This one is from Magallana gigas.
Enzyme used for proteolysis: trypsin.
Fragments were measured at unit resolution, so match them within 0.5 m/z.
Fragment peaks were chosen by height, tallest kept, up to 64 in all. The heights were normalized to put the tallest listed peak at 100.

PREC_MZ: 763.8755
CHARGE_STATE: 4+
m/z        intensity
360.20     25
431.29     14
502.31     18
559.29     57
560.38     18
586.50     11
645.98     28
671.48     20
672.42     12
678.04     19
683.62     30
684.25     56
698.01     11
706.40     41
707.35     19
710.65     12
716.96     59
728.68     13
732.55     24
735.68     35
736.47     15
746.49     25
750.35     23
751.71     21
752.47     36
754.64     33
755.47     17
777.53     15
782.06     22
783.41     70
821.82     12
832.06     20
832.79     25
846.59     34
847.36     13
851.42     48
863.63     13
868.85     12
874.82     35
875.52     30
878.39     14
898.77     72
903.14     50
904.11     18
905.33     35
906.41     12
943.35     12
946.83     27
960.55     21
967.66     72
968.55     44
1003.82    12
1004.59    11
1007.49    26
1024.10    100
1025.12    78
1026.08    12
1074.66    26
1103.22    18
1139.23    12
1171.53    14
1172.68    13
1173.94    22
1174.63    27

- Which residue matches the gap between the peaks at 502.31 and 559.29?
  Between the peaks lies a gap of 56.98, matching glycine (G), for which the residue mass is 57.02.

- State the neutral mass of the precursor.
  Computed: 3051.473 Da. Method: (m/z − 1.00728) × 4.

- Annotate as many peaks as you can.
  * 360.20 = y(3) +GQR
* 431.29 = y(4) +A
* 502.31 = y(5) +A
* 559.29 = y(6) +G
* 706.40 = y(7) +F
* 777.53 = y(8) +A
* 905.33 = y(10) +GA
* 1074.66 = b(19) 2+
* 716.96 = b(19) 3+
* 1103.22 = b(20) 2+ +G
* 1173.94 = b(22) 2+ +AA
* 783.41 = b(22) 3+
* 851.42 = b(24) 3+ +FG
* 874.82 = b(25) 3+ +A
* 898.77 = b(26) 3+ +A
* 782.06 = b(14)-H2O 2+
* 560.38 = y(6) isotope
* 707.35 = y(7) isotope
* 906.41 = y(10) isotope

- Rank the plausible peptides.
  NHGVIMPDANKENC(cam)LNQLVGAAFGAAGQR [0.99]

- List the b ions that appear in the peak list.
  b19, b20, b22, b24, b25 and b26.

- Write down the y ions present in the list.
  y3, y4, y5, y6, y7, y8 and y10.

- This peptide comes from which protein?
  methylmalonate-semialdehyde dehydrogenase (CoA acylating) (CGI_10016140, K1R252), residues 279 to 307; the same sequence is also encoded elsewhere (other genes: 5).